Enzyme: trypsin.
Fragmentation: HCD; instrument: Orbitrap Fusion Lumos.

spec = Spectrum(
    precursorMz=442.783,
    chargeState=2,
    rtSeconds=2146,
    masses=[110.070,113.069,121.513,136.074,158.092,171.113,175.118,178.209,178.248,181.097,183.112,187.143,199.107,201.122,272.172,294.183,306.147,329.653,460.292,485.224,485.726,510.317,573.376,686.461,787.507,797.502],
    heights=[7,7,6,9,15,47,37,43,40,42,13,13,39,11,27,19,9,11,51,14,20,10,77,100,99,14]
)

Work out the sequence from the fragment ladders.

The precursor appears at m/z 442.783 with charge 2+; its neutral mass is 883.551 Da.

y-ion ladder, read starting at the C-terminus, from H2O plus a proton (19.018):
y1 175.118: +156.100 = R
y(n) 460.292: +285.174 = a gap, not read here
y(n) 573.376: +113.084 = L/I
y(n) 686.461: +113.085 = L/I
y(n) 787.507: +101.046 = T
From the end of the y ladder to the whole peptide (MH+): 97.05 = P

Sequence with mass gaps: PTLL[285.174]R. Each L may be isoleucine.

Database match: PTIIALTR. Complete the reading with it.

ALT accounts for the 285.174 gap (calc. 285.169).
The whole peptide comes to 883.549 Da, against 883.551 measured.

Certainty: near certain, 99%
Peak assignments:
| m/z | ion |
|---|---|
| 175.118 | y1 |
| 460.292 | y4 |
| 573.376 | y5 |
| 686.461 | y6 |
| 787.507 | y7 |
| 199.107 | b2 |
| 158.092 | y1-NH3 |
| 181.097 | b2-H2O |
| 294.183 | b3-H2O |
| 171.113 | a2 |